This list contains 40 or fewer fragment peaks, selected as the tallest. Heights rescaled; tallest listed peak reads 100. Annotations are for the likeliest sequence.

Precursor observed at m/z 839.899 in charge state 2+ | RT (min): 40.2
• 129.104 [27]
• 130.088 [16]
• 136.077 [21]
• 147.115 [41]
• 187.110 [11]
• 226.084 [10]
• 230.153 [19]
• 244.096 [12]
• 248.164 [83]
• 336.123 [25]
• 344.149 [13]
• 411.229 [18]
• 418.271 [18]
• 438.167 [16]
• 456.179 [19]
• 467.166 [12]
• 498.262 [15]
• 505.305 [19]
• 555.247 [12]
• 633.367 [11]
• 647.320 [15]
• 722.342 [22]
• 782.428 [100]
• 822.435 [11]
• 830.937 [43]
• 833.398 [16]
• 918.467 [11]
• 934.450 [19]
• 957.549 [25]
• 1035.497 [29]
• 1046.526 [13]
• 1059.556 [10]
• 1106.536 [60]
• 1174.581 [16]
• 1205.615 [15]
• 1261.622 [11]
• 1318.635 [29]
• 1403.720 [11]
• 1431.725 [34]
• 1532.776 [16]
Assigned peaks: 647.320 [y6]; 833.398 [y7]; 934.450 [y8]; 1035.497 [y9]; 1106.536 [y10]; 1205.615 [y11]; 244.096 [b2]; 226.084 [b2-H2O]; 456.179 [b4-H2O]; 555.247 [b5-H2O]
Assignment: ENETVATTWANESAR
Posterior probability: 99%
PTMs: none; Formula: C69H107N21O28; Explained intensity: 22%; Cleavages seen: 7 of 14; Source protein: Uncharacterized protein (KIJ12_01765, A0A9Q3SX94); Position in protein: 86-100; Taxon: Leuconostoc gasicomitatum; Observed mass: 1677.783 Da
Probably co-isolated: DGYMVRPVQGASGLTK (2+), giving 147.115 [y1]; 248.164 [y2]; 336.123 [b3]; 418.271 [y4]; 467.166 [b4]; 505.305 [y5]; 633.367 [y7]; 722.342 [b6]; 918.467 [b8]; 957.549 [y10]; 1046.526 [b9]; 1174.581 [b11]; 1261.622 [b12]; 1318.635 [b13]; 1431.725 [b14]; 1532.776 [b15]

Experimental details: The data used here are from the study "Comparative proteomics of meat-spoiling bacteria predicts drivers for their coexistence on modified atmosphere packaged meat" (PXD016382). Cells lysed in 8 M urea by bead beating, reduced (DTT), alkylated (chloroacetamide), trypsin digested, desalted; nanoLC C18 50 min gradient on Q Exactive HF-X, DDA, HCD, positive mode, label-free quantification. Recorded for this sample: material: bacterial cells; medium: meat simulation medium; time: exponential growth phase. Proteolysis: trypsin. How were the spectra acquired? On Q Exactive HF-X, using HCD.